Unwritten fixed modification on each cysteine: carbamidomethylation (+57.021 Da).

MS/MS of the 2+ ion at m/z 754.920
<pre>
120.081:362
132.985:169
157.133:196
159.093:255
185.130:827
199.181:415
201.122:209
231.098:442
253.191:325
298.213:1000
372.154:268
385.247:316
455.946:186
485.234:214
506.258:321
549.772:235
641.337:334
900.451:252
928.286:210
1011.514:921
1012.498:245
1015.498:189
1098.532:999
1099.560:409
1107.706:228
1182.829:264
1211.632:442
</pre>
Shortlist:
- LAIISPTSQILHTD (0.90)
Molecular formula: C67H113N17O22
Calculated mass: 1507.8246 Da
Matched intensity: 58%
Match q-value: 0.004
From protein: S1 RNA-binding domain-containing protein 1 (SRBD1, Q8N5C6)
Location: 552-565
Taxon: Homo sapiens
Neutral mass: 1507.825 Da
Specificity: one end was not made by the enzyme
Fragment matches: a2 = 157.13 | b2 = 185.13 | IS internal = 201.12 | b3 = 298.21 | y3 = 372.15 | AIIS internal = 385.25 | y4 = 485.23 | y9++ = 506.26 | y10++ = 549.77 | y9 = 1011.51 | y10 = 1098.53 | y11 = 1211.63

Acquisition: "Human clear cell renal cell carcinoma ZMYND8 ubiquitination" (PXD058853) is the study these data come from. Taxon: Homo sapiens. Sample details: strain: HEK293T; material: cell lysate immunoprecipitate; genotype: overexpression of tagged ZMYND8, ubiquitin and SPOP. Cleavage enzyme: trypsin. Instrument for these spectra: LTQ Orbitrap Elite. Fragments with a clear isotope pattern were recalculated as singly charged ions.